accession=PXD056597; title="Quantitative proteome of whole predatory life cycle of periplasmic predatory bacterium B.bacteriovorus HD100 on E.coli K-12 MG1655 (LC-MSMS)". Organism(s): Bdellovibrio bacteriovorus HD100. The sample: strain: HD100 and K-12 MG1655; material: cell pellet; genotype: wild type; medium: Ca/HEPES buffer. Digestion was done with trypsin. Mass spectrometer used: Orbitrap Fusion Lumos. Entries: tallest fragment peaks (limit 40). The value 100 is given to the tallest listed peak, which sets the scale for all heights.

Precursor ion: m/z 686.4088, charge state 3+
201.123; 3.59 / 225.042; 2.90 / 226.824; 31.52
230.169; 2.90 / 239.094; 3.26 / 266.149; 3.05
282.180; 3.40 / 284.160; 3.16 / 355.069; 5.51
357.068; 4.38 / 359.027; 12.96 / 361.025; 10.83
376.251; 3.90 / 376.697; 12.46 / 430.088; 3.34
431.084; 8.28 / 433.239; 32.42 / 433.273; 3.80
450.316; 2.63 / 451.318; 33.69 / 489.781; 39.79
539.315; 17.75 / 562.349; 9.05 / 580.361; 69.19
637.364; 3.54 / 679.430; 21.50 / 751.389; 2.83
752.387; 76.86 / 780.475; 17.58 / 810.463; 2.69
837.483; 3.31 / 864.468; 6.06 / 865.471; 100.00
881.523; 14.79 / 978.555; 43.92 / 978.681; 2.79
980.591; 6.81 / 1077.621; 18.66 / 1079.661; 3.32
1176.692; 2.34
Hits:
1) [TMTpro]-AGFGDLIVVTTVEK[TMTpro] 0.99
Formula: C82[13C]14H159N17[15N]4O27
Calculated monoisotopic mass: 2056.2065 Da
Precursor error: -1.0 ppm
Intensity explained: 66%
Cleavages seen: 12 of 13
Protein match: Sigma factor sigB regulation protein rsbU (rsbU, Q6MKI6)
Order not shown by the fragments: F3-G4
Ions assigned: {"201.123": "int VT", "376.251": "b1", "433.273": "b2", "451.318": "y1", "562.349": "y2-18", "580.361": "y2", "637.364": "b4", "679.430": "y3", "752.387": "b5", "780.475": "y4", "865.471": "b6", "881.523": "y5", "978.555": "b7", "980.591": "y6", "1077.621": "b8", "1079.661": "y7", "1176.692": "b9"}